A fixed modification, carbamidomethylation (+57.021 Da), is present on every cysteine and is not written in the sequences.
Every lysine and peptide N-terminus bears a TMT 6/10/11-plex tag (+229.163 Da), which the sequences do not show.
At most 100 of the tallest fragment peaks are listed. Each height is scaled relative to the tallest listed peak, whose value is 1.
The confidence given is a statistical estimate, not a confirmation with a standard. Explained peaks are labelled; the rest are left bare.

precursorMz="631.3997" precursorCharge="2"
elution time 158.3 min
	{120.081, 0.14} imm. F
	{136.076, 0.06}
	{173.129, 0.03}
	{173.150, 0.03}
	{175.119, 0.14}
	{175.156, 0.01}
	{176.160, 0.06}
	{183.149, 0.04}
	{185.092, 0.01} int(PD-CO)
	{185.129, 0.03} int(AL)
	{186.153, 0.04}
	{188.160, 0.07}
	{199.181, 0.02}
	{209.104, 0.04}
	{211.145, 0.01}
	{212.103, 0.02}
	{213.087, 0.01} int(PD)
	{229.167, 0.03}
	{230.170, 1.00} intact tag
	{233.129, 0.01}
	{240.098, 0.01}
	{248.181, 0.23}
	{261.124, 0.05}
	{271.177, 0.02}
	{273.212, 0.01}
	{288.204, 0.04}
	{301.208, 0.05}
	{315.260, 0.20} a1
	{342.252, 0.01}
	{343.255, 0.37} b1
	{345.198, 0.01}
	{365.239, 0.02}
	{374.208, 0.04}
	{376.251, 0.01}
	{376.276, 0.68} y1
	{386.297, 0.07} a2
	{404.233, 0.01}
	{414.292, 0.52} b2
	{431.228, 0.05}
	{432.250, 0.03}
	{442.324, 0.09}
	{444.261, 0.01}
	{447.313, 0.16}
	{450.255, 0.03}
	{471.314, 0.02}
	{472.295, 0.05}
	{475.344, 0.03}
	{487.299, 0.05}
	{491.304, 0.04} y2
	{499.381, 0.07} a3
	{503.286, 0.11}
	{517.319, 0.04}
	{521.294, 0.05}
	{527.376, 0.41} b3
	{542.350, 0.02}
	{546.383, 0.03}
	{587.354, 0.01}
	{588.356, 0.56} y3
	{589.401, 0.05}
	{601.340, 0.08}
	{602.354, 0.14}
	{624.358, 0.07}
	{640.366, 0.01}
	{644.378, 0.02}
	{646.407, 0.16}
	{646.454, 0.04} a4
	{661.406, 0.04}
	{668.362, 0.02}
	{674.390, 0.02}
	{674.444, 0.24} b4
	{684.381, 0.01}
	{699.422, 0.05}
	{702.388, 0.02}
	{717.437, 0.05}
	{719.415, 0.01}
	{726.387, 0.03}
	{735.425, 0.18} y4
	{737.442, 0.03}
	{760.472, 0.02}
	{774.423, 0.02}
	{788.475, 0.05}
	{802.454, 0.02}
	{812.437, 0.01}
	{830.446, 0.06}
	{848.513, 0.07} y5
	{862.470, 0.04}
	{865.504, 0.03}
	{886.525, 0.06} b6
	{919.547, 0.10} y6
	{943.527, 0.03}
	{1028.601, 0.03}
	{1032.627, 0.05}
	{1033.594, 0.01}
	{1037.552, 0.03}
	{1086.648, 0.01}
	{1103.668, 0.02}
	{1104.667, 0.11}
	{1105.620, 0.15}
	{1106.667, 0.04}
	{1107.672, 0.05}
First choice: LALFPDK - 0.99
Modifications: only the fixed ones
Molecular formula: C55[13C]8H102N10[15N]2O14
Matched intensity: 58%
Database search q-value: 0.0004
Protein: Neuroblastoma suppressor of tumorigenicity 1 (NBL1, P41271)
Location: 25-31
Measured neutral mass: 1260.785 Da
Order taken from the database: none
Another precursor seems to contribute: LVFGPLGDQLHAQLR, 3+, precursor 631.70. Ions: 175.119: y1 | 288.204: y2 | 442.324: b2 | 487.299: y4 | 624.358: y5 | 737.442: y6 | 865.504: y7 | 1028.601: b8 | 1037.552: y9

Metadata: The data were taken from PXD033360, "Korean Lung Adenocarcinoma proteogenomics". The sample was sourced from Homo sapiens. Sample conditions: material: lung tissue; clinical group: never-smoker lung adenocarcinoma without EGFR or ALK alteration; extract: tryptic peptides, high-pH reversed-phase fraction, global proteome; fraction: 24. Proteins were digested with trypsin. Instrument = Q Exactive; fragmentation = HCD.